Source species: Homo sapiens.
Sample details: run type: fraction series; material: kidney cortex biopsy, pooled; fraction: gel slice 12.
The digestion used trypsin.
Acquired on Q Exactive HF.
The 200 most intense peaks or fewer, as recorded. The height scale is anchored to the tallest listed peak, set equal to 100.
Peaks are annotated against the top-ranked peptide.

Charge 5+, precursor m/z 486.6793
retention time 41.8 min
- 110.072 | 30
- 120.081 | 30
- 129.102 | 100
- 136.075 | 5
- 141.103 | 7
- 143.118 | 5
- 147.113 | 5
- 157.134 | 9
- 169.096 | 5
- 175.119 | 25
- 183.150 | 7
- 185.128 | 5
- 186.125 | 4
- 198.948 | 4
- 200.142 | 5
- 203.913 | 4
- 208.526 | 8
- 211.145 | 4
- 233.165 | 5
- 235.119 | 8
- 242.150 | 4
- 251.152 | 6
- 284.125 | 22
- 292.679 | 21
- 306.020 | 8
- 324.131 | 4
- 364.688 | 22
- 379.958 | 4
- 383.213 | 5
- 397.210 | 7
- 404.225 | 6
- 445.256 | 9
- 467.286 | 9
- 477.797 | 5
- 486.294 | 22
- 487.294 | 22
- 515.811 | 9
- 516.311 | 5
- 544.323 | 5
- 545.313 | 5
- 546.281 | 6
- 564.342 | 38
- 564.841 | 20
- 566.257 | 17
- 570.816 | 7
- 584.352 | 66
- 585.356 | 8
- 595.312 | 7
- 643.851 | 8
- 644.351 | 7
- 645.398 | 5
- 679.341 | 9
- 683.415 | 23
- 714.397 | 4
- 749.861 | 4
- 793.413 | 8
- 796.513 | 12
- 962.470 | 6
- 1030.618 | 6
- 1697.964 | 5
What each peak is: 175.119: y1; 584.352: y5; 292.679: y5++; 683.415: y6; 796.513: y7; 467.286: y8++; 1030.618: y9; 515.811: y9++; 564.342: y10++; 793.413: b7; 397.210: b7++; 595.312: b11++; 211.145: b2-NH3; 141.103: internal PA-CO; 169.096: internal PA; 235.119: internal PH; 251.152: internal HL; 284.125: internal PAD; 324.131: internal EGH; 445.256: internal LPPH; 544.323: internal PPHLV; 110.072: immonium H; 516.311: y9++ iso1; 564.841: y10++ iso1; 585.356: y5 iso1
Likeliest peptide: VKLEGHELPADLPPHLVPPSKR
Reliability: probable
Modified residues: none; Monoisotopic mass: 2428.3591 Da; Precursor error: +0.4 ppm; Share of listed intensity explained: 49%; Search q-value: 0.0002; Protein: EH domain-containing protein 1 (EHD1, Q9H4M9); Position in protein: 510-531; Species: Homo sapiens; Measured neutral mass: 2428.360 Da; Order not shown by the fragments: V1-E7, L8-D11, P18-K21